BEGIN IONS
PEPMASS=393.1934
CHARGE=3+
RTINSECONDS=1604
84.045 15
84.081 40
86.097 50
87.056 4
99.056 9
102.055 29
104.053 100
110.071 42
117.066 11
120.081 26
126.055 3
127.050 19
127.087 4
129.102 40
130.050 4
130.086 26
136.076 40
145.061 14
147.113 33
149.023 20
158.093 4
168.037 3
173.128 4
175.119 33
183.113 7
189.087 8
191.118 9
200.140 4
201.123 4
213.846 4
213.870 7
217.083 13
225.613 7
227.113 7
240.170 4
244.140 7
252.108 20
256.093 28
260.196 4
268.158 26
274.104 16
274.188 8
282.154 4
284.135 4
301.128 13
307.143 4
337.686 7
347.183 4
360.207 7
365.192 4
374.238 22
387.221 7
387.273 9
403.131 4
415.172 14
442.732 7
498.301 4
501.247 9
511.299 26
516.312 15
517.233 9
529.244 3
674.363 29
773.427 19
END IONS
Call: MGSEVYHNLK [firm]
Formula: C51H80N14O16S | Precursor mass error: -1.2 ppm | Share of listed intensity explained: 72% | Protein's organism: Dreissena polymorpha | Neutral mass: 1176.558 Da
Marked peaks: y1 147.11 | y2 260.20 | y3 374.24 | y4 511.30 | y5 674.36 | y5^2+ 337.69 | y6 773.43 | y6^2+ 387.22 | y1-18 129.10 | y1-17 130.09 | y7-18^2+ 442.73 | GS-28 internal 117.07 | GS-18 internal 127.05 | GS internal 145.06 | SE-28 internal 189.09 | SE internal 217.08 | HN internal 252.11 | GSE-18 internal 256.09 | GSE internal 274.10 | YH internal 301.13 | HNL internal 365.19 | YHN internal 415.17 | EVYH internal 529.24 | imm E-18 84.05 | imm K-17 84.08 | imm L/I 86.10 | imm N 87.06 | imm E 102.06 | imm M 104.05 | imm H 110.07 | imm Y 136.08

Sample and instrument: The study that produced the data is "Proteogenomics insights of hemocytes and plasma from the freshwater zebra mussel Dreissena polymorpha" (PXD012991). Sample organism: Dreissena polymorpha. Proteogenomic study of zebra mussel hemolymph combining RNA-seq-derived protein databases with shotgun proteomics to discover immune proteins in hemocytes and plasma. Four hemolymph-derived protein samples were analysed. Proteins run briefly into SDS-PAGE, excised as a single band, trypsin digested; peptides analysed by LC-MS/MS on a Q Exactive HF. Protease used: trypsin.